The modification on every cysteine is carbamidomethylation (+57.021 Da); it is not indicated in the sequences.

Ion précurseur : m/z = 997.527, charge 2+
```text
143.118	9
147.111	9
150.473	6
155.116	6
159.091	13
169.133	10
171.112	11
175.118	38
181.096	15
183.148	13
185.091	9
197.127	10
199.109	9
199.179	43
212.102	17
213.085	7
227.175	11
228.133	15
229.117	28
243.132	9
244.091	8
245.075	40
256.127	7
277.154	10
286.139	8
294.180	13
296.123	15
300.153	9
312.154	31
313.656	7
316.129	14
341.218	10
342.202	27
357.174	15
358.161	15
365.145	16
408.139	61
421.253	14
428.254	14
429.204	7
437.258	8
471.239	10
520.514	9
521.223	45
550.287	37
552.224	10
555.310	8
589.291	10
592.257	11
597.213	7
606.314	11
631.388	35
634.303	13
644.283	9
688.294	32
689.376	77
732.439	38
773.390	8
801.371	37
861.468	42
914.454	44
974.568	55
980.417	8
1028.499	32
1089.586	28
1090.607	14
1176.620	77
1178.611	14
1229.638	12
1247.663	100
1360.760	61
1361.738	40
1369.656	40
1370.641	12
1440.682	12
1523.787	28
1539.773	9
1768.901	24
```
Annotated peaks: 175.118 = y1, 421.253 = y3, 631.388 = y5, 732.439 = y6, 861.468 = y7, 974.568 = y8, 1089.586 = y9, 1176.620 = y10, 1247.663 = y11, 1360.760 = y12, 1523.787 = y13, 227.175 = b2, 342.202 = b3, 471.239 = b4, 634.303 = b5, 1229.638 = y11-H2O, 199.179 = a2, 606.314 = a5, 358.161 = internal-IDE, 408.139 = internal-DEY, 521.223 = internal-IDEY
Possible peptides:
1. LIDEYLASDIETPIVFR | 99%
Monoisotopic mass: 1993.0408 Da
Share of listed intensity explained: 45%
Backbone bonds with an ion: 13 of 16
Source protein: CSD domain-containing protein (PHATRDRAFT_46078, B7FZZ4)
Location: 743-759
Observed mass: 1993.039 Da

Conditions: The biological source of the sample is Phaeodactylum tricornutum. Sample details: material: cells. Digest: trypsin. Acquisition was done on Q Exactive Plus.